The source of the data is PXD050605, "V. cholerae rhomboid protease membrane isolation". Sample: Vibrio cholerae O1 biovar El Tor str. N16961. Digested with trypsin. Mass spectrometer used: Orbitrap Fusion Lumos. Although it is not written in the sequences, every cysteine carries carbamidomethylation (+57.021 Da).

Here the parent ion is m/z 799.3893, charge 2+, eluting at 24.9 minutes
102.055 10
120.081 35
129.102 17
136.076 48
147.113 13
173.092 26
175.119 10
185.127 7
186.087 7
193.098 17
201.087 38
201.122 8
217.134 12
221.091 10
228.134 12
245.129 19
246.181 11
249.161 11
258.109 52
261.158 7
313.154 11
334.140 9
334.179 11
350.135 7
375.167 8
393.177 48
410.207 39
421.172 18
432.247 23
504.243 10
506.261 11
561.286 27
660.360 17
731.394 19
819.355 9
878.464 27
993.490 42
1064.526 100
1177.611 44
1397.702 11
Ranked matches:
#1 AEGYIADFAVEGEVK (prob. 99%)
Molecular formula: C72H108N16O25
Monoisotopic mass: 1596.7672 Da
Precursor error: -1.9 ppm
Cleavages seen: 12 of 14
Residues the ladder does not order: A1-E2, G12-E13
Annotation: 102.055 = Imm-E, 120.081 = Imm-F, 129.102 = y1-H2O, 136.076 = Imm-Y, 147.113 = y1, 173.092 = a2, 185.127 = internal IA, 193.098 = internal GY-CO, 201.087 = b2, 221.091 = internal GY, 246.181 = y2, 258.109 = b3, 334.140 = internal ADF, 334.179 = internal GYI, 350.135 = internal EGY, 393.177 = a4, 421.172 = b4, 432.247 = y4, 561.286 = y5, 660.360 = y6, 731.394 = y7, 878.464 = y8, 993.490 = y9, 1064.526 = y10, 1177.611 = y11, 1397.702 = y13